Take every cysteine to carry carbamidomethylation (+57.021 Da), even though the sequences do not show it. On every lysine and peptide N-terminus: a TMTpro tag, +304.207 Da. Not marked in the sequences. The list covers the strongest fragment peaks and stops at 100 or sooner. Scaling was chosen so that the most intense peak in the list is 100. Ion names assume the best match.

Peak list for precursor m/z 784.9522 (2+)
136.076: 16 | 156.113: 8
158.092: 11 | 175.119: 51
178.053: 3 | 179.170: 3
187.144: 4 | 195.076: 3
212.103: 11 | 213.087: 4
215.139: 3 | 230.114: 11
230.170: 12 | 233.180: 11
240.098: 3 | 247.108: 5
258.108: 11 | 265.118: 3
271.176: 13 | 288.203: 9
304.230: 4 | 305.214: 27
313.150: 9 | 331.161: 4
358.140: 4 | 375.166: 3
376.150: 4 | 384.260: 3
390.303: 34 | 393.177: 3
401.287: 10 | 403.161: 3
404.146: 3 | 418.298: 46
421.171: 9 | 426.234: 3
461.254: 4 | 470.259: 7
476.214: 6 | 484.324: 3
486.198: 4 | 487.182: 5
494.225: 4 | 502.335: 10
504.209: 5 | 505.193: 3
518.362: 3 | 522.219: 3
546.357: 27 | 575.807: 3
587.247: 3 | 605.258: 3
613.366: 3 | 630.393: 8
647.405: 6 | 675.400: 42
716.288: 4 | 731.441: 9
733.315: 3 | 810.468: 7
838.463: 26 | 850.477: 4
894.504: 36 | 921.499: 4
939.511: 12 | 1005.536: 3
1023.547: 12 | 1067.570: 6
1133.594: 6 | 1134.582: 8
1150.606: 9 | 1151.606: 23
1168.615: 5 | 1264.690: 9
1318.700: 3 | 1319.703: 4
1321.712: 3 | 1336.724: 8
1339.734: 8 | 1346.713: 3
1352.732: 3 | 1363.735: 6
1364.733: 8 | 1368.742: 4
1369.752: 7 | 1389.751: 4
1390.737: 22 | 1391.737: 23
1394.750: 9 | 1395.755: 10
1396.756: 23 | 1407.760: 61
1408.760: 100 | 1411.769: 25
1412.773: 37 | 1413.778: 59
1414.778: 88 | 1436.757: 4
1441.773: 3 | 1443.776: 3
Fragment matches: 175.119 y_1 | 288.203 y_2 | 401.287 y_3 | 502.335 y_4 | 630.393 y_5 | 731.441 y_6 | 894.504 y_7 | 1023.547 y_8 | 1151.606 y_9 | 418.298 b_1 | 546.357 b_2 | 675.400 b_3 | 838.463 b_4 | 939.511 b_5 | 1067.570 b_6 | 1168.615 b_7 | 158.092 y_1-NH3 | 271.176 y_2-NH3 | 384.260 y_3-NH3 | 484.324 y_4-H2O | 613.366 y_5-NH3 | 1005.536 y_8-H2O | 1133.594 y_9-H2O | 1134.582 y_9-NH3 | 921.499 b_5-H2O | 1150.606 b_7-H2O | 390.303 a_1 | 518.362 a_2 | 647.405 a_3 | 810.468 a_4 | 313.150 internal-TQT-H2O | 331.161 internal-TQT | 375.166 internal-YTQ-H2O | 393.177 internal-YTQ | 403.161 internal-QEY-H2O | 421.171 internal-QEY | 494.225 internal-YTQT | 522.219 internal-QEYT | 136.076 imm Y | 305.214 cleaved tag
Best match: LQEYTQTILR
Estimated probability: 99%
PTMs: only the fixed ones
Calculated monoisotopic mass: 1567.8894 Da
Precursor error: +0.3 ppm
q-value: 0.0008
Precursor neutral mass: 1567.890 Da
Order not fixed by the main ion series: none

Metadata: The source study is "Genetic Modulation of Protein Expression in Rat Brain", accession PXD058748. The origin of the sample is Rattus norvegicus. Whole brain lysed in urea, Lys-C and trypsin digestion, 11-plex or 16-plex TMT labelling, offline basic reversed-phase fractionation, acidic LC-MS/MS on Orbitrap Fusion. Experimental condition: material: whole brain. Proteolysis: trypsin. Data were collected with HCD fragmentation on Orbitrap Fusion.